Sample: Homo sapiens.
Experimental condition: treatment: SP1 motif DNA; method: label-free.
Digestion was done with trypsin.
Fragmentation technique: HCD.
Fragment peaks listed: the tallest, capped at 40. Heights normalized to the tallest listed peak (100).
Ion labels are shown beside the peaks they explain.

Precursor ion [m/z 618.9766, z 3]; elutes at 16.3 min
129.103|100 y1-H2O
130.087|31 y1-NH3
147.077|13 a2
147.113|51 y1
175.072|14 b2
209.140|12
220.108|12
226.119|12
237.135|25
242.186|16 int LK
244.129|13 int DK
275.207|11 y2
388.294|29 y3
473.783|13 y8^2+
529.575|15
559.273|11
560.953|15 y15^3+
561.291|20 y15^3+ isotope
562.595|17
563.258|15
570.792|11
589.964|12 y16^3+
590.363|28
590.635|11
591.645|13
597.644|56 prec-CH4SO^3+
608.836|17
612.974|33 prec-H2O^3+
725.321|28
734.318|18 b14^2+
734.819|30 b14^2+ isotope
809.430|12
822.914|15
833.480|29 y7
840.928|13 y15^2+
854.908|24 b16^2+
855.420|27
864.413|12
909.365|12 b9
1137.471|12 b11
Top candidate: SSGM(+15.99)DKESALDKSDLKK
Confidence in the match: highly likely, 90%
Formula: C75H131N21O31S; Precursor mass error: +2.1 ppm; Intensity explained: 66%; Species: Homo sapiens; Precursor neutral mass: 1853.908 Da; Residues whose order the peaks leave open: G3-A9, K12-D14